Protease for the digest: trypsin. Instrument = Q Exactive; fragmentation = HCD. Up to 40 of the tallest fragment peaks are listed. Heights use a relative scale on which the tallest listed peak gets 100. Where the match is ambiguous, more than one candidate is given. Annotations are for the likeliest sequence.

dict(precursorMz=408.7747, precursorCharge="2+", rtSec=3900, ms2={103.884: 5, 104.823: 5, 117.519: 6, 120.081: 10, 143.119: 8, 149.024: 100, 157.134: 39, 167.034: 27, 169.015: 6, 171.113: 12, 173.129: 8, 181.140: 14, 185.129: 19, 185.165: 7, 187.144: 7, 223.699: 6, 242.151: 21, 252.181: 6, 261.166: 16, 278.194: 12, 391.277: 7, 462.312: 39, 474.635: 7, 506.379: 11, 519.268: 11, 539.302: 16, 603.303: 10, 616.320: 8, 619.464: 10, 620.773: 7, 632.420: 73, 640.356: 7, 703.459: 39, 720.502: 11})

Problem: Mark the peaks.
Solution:
- 143.119: int. GL-CO
- 157.134: a2
- 171.113: int. GL
- 181.140: y1
- 185.129: b2
- 242.151: b3
- 261.166: y2-NH3
- 278.194: y2
- 391.277: y3
- 462.312: y4
- 632.420: y6
- 703.459: y7

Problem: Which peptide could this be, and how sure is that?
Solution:
- LAGLALPR[Label:13C(6)], probability 99%

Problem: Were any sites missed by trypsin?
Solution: Missed cleavages: none.